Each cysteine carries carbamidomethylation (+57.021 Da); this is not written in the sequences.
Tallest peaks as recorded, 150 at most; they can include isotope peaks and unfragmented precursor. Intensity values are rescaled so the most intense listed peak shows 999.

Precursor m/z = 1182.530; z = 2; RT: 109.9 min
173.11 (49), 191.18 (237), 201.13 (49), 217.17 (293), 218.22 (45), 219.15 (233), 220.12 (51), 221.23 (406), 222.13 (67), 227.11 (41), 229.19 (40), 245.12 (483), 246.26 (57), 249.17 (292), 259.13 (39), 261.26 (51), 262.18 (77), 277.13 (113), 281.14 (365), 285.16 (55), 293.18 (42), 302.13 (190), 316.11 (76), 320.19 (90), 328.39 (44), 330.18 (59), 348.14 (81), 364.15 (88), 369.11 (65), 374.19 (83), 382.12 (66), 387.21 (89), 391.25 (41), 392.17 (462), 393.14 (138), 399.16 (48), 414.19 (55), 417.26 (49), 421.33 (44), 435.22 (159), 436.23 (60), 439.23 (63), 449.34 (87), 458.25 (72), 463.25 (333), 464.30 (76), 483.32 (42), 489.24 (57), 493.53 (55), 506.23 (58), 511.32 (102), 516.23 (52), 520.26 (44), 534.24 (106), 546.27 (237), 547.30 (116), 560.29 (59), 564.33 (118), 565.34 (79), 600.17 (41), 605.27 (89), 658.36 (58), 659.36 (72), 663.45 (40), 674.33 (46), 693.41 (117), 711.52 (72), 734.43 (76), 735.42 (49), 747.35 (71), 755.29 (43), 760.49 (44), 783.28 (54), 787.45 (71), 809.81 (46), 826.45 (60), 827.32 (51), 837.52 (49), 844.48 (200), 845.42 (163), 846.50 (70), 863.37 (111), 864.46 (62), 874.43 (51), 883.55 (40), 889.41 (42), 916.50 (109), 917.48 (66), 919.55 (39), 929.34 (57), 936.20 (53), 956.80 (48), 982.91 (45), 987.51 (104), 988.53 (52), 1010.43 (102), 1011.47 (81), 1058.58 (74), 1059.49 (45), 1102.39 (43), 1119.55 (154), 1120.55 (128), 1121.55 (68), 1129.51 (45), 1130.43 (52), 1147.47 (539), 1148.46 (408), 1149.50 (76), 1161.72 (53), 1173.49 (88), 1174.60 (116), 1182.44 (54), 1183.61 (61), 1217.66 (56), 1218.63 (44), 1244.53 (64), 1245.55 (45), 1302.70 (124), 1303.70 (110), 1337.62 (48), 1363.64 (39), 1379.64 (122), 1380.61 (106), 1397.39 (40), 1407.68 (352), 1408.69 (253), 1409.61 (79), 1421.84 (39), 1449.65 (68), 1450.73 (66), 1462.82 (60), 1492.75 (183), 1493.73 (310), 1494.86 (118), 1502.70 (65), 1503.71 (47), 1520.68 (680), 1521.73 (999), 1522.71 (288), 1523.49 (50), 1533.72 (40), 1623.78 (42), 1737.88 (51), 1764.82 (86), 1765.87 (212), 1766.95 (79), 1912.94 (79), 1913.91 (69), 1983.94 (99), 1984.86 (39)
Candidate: AFEDAAEEFHPYIPFFATFD
Chance of being right: 99%
Runners-up: nothing close
PTMs: none
Chemical formula: C115H146N22O33
Theoretical neutral mass: 2363.0423 Da
Backbone bonds with an ion: 16 of 19
Protein match: Calsequestrin-1 (CASQ1, P31415)
Position in protein: 196-215
Precursor neutral mass: 2363.045 Da
Specificity: one end was not made by the enzyme
Residues the ladder does not order: A1-F2, F16-A17, F19-D20
Peaks accounted for: 191.18 a2, 201.13 b2-H2O, 219.15 b2, 281.14 y2, 320.19 a3, 330.18 b3-H2O, 348.14 b3, 364.15 y3-H2O, 382.12 y3, 435.22 a4 or y4-H2O, 463.25 b4, 464.30 b4 isotope, 506.23 a5, 516.23 b5-H2O, 534.24 b5, 605.27 b6, 734.43 b7, 747.35 y6, 826.45 y7-H2O, 844.48 y7, 863.37 b8, 864.46 b8 isotope, 1010.43 b9, 1011.47 b9 isotope, 1119.55 a10, 1120.55 y9, 1121.55 y9 isotope, 1129.51 b10-H2O, 1147.47 b10, 1148.46 b10 isotope, 1173.49 p-H2O^2, 1217.66 y10, 1218.63 y10 isotope, 1244.53 b11, 1245.55 b11 isotope, 1379.64 a12, 1407.68 b12, 1408.69 b12 isotope, 1492.75 a13, 1502.70 b13-H2O, 1503.71 b13-H2O isotope, 1520.68 b13, 1764.82 b15

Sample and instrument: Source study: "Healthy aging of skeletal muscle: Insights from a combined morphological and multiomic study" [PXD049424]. In terms of species, the sample is from Homo sapiens. Proteins were cut into peptides with trypsin. Acquisition: HCD on Orbitrap Fusion Lumos. Fragment masses are of low resolution, good to about 0.5 m/z.